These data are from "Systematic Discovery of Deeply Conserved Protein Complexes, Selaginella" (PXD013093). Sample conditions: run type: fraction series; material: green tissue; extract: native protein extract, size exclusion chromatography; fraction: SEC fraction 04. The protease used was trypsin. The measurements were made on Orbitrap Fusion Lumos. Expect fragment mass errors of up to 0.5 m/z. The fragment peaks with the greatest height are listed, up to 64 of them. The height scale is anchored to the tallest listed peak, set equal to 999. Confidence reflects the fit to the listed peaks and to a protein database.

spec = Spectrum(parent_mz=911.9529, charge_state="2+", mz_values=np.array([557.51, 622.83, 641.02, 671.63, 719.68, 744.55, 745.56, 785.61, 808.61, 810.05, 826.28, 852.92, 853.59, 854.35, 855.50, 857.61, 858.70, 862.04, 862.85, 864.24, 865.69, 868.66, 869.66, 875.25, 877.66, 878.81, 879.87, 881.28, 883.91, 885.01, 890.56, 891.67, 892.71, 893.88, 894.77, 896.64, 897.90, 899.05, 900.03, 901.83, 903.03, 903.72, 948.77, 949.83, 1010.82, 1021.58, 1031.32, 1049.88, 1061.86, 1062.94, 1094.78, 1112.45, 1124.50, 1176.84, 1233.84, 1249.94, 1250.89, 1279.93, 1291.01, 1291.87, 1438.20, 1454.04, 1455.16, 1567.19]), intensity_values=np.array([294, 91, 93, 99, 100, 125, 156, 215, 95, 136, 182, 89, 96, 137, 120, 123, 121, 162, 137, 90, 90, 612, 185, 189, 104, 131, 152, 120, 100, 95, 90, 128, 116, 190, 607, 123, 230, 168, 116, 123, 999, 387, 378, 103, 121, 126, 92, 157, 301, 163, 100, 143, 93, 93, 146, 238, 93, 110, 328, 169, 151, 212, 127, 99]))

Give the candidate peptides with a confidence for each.
  QQEFGGDLYNNPSIIK (0.99)

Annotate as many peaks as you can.
557.51: y(5), 671.63: y(6), 719.68: y(13)^2, 744.55: b(7)-H2O, 745.56: b(7)-NH3, 785.61: y(7), 857.61: b(8)-H2O, 903.03: prec-H2O^2, 948.77: y(8), 949.83: y(8) iso1, 1021.58: b(9)-NH3, 1061.86: y(9), 1062.94: y(9) iso1, 1176.84: y(10), 1233.84: y(11), 1291.01: y(12), 1291.87: y(12) iso1

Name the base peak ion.
m/z: 903.03 | Ion: prec-H2O^2 | Description: the whole peptide after loss of water

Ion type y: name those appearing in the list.
y5, y6, y7, y8, y9, y10, y11, y12 and y13.

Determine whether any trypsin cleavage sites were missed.
There are none.

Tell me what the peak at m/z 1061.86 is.
Identity of m/z 1061.86: y(9) - the last 9 residues (LYNNPSIIK), charge 1+.